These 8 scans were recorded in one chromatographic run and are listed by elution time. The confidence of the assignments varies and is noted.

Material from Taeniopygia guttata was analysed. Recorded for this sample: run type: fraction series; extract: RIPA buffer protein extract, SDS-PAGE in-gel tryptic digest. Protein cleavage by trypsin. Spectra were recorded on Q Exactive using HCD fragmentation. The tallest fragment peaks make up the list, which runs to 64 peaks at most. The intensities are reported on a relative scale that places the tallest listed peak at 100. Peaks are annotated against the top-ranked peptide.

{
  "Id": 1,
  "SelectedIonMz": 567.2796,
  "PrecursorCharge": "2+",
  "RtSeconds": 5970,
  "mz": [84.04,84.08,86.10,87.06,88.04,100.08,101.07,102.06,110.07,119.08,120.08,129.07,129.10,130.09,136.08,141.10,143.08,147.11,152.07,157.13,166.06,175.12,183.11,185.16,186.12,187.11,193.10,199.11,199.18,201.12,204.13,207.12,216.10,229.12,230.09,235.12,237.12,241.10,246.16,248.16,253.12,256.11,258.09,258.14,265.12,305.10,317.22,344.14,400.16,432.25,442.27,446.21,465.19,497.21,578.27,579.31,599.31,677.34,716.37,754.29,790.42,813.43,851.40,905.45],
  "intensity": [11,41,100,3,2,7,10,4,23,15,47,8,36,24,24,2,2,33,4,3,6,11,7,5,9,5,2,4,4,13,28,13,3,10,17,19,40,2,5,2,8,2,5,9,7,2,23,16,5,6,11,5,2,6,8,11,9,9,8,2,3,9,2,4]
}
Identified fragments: {"175.12": "y1 +R", "246.16": "y2 +A", "578.27": "y4 +NW[Dioxidation]", "677.34": "y5 +V", "790.42": "y6 +L", "905.45": "y7 +D", "229.12": "b2 +LD", "344.14": "b3 +D", "446.21": "y3-H2O", "201.12": "a2", "86.10": "imm. L/I", "87.06": "imm. N", "88.04": "imm. D"}
Leading candidate: LDDLVNW[Dioxidation]AR
Chance of being right: 75%

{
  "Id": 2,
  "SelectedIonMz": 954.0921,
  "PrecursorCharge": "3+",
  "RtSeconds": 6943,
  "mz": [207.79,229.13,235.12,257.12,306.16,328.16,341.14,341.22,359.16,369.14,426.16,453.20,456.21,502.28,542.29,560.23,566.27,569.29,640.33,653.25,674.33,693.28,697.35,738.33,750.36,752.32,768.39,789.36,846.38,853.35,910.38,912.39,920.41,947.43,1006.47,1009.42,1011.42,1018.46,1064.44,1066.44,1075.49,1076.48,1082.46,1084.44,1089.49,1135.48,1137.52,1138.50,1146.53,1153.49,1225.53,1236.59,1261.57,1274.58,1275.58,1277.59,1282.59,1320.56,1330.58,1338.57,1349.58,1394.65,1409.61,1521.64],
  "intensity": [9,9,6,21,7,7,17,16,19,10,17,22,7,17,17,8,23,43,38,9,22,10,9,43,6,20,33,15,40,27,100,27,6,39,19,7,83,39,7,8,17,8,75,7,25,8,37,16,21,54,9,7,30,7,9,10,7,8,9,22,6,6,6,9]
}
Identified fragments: {"306.16": "y2 +MR", "453.20": "y3 +M[Oxidation]", "566.27": "y4 +I", "738.33": "y6 +GD", "853.35": "y7 +D", "910.38": "y8 +G", "1011.42": "y9 +T", "1082.46": "y10 +A", "1153.49": "y11 +A", "1338.57": "y14 +GGA", "1409.61": "y15 +A", "359.16": "b4", "456.21": "b5 +P", "569.29": "b6 +I", "640.33": "b7 +A", "697.35": "b8 +G", "768.39": "b9 +A", "1075.49": "b12 +GSY", "1146.53": "b13 +A", "1261.57": "b14 +D", "502.28": "y4-CH4SO", "674.33": "y6-CH4SO", "846.38": "y8-CH4SO", "1018.46": "y10-CH4SO", "1064.44": "y10-H2O", "1135.48": "y11-H2O", "1274.58": "y14-CH4SO", "1320.56": "y14-H2O", "341.14": "b4-H2O", "1330.58": "b15-H2O", "947.43": "precursor-H2O^3+", "257.12": "int AGAG", "1275.58": "y14-CH4SO iso1"}
Leading candidate: VGDSPIAGAGSYADSTAGGAAATGDGDIM[Oxidation]MR via the M+2 peak
Chance of being right: 90%
Next best: VGDSPIAGAGSYADSTAGGAAATGDGDIMM[Oxidation]R via the M+2 peak (10%)

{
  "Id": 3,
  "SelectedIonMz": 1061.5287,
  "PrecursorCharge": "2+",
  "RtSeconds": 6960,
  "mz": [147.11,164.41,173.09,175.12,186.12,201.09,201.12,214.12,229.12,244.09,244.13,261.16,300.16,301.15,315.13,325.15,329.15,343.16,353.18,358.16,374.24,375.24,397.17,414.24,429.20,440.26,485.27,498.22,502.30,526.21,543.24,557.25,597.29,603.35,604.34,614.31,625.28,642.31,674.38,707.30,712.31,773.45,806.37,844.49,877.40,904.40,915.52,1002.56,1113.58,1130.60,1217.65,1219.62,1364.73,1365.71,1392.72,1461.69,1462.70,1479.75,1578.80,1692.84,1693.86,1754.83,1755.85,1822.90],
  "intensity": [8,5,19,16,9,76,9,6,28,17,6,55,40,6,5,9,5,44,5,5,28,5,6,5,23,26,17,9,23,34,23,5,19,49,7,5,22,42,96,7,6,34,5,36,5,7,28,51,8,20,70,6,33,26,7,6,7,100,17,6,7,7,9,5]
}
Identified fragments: {"147.11": "y1 +K", "261.16": "y2 +N", "374.24": "y3 +I", "502.30": "y4 +Q", "603.35": "y5 +T", "674.38": "y6 +A", "773.45": "y7 +V", "844.49": "y8 +A", "915.52": "y9 +A", "1002.56": "y10 +S", "1130.60": "y11 +Q", "1217.65": "y12 +S", "1364.73": "y13 +F", "1479.75": "y14 +D", "1578.80": "y15 +V", "1692.84": "y16 +N", "201.09": "b2 +AE", "300.16": "b3 +V", "429.20": "b4 +E", "543.24": "b5 +N", "642.31": "b6 +V", "904.40": "b8 +DF", "244.13": "y2-NH3", "485.27": "y4-NH3", "1113.58": "y11-NH3", "1462.70": "y14-NH3", "526.21": "b5-NH3", "625.28": "b6-NH3", "173.09": "a2", "614.31": "a6", "186.12": "int NV-CO", "201.12": "int EV-CO", "214.12": "int NV", "229.12": "int EV", "244.09": "int EN", "301.15": "int ATQ", "325.15": "int VEN-H2O", "329.15": "int NVD", "343.16": "int VEN", "358.16": "int EVE"}
Leading candidate: AEVENVDFSQSAAVATQINK via the M+1 peak
Chance of being right: 99%

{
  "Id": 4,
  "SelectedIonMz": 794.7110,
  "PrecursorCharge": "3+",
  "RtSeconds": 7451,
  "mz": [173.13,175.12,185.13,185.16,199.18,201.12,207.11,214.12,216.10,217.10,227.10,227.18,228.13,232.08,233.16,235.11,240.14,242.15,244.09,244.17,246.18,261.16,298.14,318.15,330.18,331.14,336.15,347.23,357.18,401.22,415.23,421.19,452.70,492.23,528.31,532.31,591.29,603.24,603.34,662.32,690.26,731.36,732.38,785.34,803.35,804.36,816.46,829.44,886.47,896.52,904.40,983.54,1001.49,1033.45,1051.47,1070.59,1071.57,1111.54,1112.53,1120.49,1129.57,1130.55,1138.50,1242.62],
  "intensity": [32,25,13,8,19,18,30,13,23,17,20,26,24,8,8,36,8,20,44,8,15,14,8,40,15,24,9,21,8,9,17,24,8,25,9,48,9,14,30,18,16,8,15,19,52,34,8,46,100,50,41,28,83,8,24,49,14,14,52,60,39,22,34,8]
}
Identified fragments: {"246.18": "y2 +VK", "347.23": "y3 +T", "532.31": "y5 +GQ", "603.34": "y6 +A", "829.44": "y8 +PE", "415.23": "y8^2+", "886.47": "y9 +G", "1001.49": "y10 +D", "1242.62": "y12 +IQ", "603.24": "b5", "690.26": "b6 +S", "803.35": "b7 +L", "904.40": "b8 +T", "452.70": "b8^2+", "1051.47": "b9 +F", "1138.50": "b10 +S", "1111.54": "y11-H2O", "1112.53": "y11-NH3", "785.34": "b7-H2O", "1033.45": "b9-H2O", "1120.49": "b10-H2O", "173.13": "int SL-CO", "201.12": "int SL", "207.11": "int FS-CO", "216.10": "int QD-CO", "217.10": "int FS-H2O", "227.10": "int PE", "235.11": "int FS", "242.15": "int IQ", "244.09": "int QD", "298.14": "int PEA", "357.18": "int IQD"}
Leading candidate: HFC[Carbamidomethyl]GTSLTFSIQDGPEAGQTVK via the M+2 peak
Chance of being right: 99%

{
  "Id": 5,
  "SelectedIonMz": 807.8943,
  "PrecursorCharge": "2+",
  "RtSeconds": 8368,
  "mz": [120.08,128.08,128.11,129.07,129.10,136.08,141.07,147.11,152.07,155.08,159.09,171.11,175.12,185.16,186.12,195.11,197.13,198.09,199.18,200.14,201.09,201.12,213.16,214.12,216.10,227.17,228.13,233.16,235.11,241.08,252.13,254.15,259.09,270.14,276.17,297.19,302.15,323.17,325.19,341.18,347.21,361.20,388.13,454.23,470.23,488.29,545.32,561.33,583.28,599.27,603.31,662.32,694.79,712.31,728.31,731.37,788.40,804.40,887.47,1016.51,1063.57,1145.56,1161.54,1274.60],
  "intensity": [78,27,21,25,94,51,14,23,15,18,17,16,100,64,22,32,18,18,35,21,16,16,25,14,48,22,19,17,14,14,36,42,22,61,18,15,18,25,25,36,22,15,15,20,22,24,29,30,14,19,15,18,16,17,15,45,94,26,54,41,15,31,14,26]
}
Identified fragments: {"175.12": "y1 +R", "361.20": "y2 +W", "545.32": "y4 +AL", "731.37": "y6 +AD", "788.40": "y7 +G", "887.47": "y8 +V", "1016.51": "y9 +E", "1145.56": "y10 +E", "1274.60": "y11 +E", "270.14": "b3 +[Acetyl]-LGG", "341.18": "b4 +A", "470.23": "b5 +E", "599.27": "b6 +E", "728.31": "b7 +E", "195.11": "b2-H2O", "252.13": "b3-H2O", "323.17": "b4-H2O", "128.11": "a1", "228.13": "int VGA", "388.13": "int EEE", "159.09": "imm. W"}
Leading candidate: [Acetyl]-LGGAEEEVGADALWR
Chance of being right: 80%

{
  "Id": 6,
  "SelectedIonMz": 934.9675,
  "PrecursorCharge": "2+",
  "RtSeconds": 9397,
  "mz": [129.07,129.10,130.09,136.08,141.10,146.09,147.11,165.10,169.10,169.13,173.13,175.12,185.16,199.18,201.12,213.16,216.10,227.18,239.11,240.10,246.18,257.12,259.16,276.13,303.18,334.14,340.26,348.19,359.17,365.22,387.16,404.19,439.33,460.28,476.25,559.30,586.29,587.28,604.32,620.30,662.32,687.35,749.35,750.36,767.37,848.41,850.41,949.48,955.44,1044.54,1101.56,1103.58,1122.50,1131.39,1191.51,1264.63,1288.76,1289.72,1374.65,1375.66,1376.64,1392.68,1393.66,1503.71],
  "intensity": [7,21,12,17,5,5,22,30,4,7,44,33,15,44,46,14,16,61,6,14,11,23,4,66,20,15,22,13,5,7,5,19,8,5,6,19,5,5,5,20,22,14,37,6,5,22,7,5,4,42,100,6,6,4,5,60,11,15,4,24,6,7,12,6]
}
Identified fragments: {"147.11": "y1 +K", "246.18": "y2 +V", "460.28": "y4 +DV", "620.30": "y5 +C[Carbamidomethyl]", "749.35": "y6 +E", "848.41": "y7 +V", "1044.54": "y9 +PV", "1101.56": "y10 +G", "1264.63": "y11 +Y", "1392.68": "y12 +Q", "201.12": "b2 +SL", "348.19": "b3 +F", "476.25": "b4 +Q", "604.32": "b5 +Q", "767.37": "b6 +Y", "129.10": "y1-H2O", "130.09": "y1-NH3", "1374.65": "y12-H2O", "1375.66": "y12-NH3", "1503.71": "y13-NH3", "586.29": "b5-H2O", "587.28": "b5-NH3", "173.13": "a2", "257.12": "int QQ", "276.13": "int FQ", "404.19": "int FQQ", "136.08": "imm. Y"}
Leading candidate: SLFQQYGPVVEC[Carbamidomethyl]DVVK via the M+1 peak
Chance of being right: 99%

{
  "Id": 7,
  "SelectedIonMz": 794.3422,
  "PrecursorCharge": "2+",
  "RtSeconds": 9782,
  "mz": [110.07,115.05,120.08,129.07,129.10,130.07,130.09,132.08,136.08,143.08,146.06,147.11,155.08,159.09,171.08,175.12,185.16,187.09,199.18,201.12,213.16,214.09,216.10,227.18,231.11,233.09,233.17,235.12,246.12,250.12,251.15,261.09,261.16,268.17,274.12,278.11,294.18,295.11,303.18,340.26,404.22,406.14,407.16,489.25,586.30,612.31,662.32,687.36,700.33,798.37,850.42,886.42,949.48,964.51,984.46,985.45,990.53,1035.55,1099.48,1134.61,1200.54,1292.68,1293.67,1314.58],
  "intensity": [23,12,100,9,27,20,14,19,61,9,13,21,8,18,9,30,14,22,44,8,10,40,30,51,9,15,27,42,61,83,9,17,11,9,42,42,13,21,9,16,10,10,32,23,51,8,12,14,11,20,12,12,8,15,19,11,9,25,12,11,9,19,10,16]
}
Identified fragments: {"147.11": "y1 +K", "294.18": "y2 +F", "612.31": "y5 +NGF", "798.37": "y7 +GE", "984.46": "y8 +W", "1099.48": "y9 +D", "1200.54": "y10 +T", "1314.58": "y11 +N", "274.12": "b2 +SW", "129.10": "y1-H2O", "130.09": "y1-NH3", "246.12": "a2", "120.08": "imm. F", "159.09": "imm. W"}
Leading candidate: SWNTDWGENGFFK
Chance of being right: 99%

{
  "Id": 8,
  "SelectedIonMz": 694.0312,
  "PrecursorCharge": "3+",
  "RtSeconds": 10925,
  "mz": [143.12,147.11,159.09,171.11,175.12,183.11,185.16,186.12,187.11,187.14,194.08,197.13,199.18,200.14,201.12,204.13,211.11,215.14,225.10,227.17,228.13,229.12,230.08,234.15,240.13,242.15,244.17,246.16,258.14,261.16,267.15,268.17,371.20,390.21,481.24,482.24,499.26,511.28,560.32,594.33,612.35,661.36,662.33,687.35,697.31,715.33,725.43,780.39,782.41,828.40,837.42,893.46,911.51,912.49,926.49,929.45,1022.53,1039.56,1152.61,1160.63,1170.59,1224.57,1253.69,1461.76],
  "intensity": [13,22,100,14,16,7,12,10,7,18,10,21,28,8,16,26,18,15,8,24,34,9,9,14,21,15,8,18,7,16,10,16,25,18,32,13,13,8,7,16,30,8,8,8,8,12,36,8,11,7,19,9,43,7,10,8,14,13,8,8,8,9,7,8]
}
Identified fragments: {"147.11": "y1 +K", "261.16": "y2 +N", "481.24": "y4 +GY", "594.33": "y5 +L", "780.39": "y6 +W", "837.42": "y7 +G", "1224.57": "y11", "215.14": "b2 +LT", "197.13": "b2-H2O", "268.17": "b3-H2O", "187.14": "a2", "240.13": "int AVS-H2O", "258.14": "int AVS", "159.09": "imm. W"}
Leading candidate: LTAVSVGVQGSGWGWLGYNK via the M+1 peak
Chance of being right: 90%